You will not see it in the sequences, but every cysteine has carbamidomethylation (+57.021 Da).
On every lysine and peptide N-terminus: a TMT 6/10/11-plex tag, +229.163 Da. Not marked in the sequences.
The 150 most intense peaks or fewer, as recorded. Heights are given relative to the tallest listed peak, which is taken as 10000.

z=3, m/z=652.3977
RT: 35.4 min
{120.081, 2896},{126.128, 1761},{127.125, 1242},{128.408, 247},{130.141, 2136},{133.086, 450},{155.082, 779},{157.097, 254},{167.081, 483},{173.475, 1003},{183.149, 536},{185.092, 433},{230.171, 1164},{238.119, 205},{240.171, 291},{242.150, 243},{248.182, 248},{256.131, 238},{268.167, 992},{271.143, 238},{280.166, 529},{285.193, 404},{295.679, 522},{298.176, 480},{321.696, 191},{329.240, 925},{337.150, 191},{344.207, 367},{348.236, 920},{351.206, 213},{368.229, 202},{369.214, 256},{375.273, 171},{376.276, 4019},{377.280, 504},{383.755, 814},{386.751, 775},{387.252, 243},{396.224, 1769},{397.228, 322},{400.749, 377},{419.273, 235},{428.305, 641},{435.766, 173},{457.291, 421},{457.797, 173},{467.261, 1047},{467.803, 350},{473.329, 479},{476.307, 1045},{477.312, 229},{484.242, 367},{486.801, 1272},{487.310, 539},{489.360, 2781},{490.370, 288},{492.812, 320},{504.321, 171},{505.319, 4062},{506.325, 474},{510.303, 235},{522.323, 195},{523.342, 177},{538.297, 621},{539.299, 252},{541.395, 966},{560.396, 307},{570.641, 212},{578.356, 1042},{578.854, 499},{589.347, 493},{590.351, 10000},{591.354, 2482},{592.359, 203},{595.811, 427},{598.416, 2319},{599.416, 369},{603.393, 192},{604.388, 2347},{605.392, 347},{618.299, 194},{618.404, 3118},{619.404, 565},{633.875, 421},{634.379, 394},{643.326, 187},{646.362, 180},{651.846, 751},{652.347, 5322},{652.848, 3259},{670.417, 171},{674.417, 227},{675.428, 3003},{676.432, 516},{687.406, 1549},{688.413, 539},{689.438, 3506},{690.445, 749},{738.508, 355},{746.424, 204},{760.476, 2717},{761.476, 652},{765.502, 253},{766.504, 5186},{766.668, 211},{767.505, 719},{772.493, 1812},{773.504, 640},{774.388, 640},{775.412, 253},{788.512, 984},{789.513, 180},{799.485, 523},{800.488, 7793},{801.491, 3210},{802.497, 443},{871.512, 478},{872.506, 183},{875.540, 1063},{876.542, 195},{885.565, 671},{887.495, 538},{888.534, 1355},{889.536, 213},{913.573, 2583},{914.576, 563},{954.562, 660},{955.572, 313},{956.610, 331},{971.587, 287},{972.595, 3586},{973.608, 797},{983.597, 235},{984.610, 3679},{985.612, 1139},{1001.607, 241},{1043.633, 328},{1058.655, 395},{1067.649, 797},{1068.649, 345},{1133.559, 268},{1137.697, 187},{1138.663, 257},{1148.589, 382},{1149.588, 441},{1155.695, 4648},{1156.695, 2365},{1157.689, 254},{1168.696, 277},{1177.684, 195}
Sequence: VFNPIPGLQAAIEK
Match probability: 0.99
Mods: only the fixed ones | Molecular formula: C86[13C]8H153N19[15N]2O23 | Precursor error: +2.8 ppm | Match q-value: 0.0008 | From protein: Flagellar radial spoke protein 2 (RSP2, Q6UBQ3) | Measured neutral mass: 1954.171 Da
Matched peaks:
| m/z | ion |
|---|---|
| 120.081 | immonium F |
| 126.128 | reporter ion |
| 127.125 | reporter ion |
| 130.141 | reporter ion |
| 155.082 | int. PG |
| 230.171 | intact tag |
| 242.150 | int. LQ |
| 268.167 | int. IPG |
| 271.143 | int. QAA |
| 329.240 | b1 |
| 376.276 | y1 |
| 377.280 | y1 isotope |
| 396.224 | int. PGLQ |
| 397.228 | int. PGLQ isotope |
| 435.766 | y6-H2O²⁺ |
| 467.261 | int. PGLQA |
| 476.307 | b2 |
| 477.312 | b2 isotope |
| 487.310 | y2-H2O |
| 505.319 | y2 |
| 506.325 | y2 isotope |
| 538.297 | int. PGLQAA |
| 539.299 | int. PGLQAA isotope |
| 578.356 | y9²⁺ |
| 578.854 | y9²⁺ isotope |
| 590.351 | b3 |
| 591.354 | b3 isotope |
| 592.359 | b3 2nd isotope |
| 618.404 | y3 |
| 619.404 | y3 isotope |
| 674.417 | y11-H2O²⁺ |
| 687.406 | b4 |
| 688.413 | b4 isotope |
| 689.438 | y4 |
| 690.445 | y4 isotope |
| 760.476 | y5 |
| 761.476 | y5 isotope |
| 772.493 | a5 |
| 800.488 | b5 |
| 801.491 | b5 isotope |
| 802.497 | b5 2nd isotope |
| 871.512 | y6-NH3 |
| 888.534 | y6 |
| 889.536 | y6 isotope |
| 954.562 | b7 |
| 955.572 | b7 isotope |
| 983.597 | y7-H2O |
| 1001.607 | y7 |
| 1058.655 | y8 |
| 1067.649 | b8 |
| 1068.649 | b8 isotope |
| 1137.697 | y9-H2O |
| 1138.663 | y9-NH3 |
| 1155.695 | y9 |
| 1156.695 | y9 isotope |
| 1157.689 | y9 2nd isotope |
| 1177.684 | b9-H2O |

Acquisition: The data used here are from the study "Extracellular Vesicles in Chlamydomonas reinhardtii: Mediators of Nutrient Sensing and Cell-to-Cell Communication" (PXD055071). Taxonomy: Chlamydomonas reinhardtii. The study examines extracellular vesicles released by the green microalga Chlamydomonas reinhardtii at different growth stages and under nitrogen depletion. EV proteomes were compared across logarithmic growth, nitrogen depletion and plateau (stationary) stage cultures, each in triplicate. Sample details: material: extracellular vesicles from culture medium. The protein sample was treated with trypsin for digestion. Acquired on Orbitrap Fusion with HCD.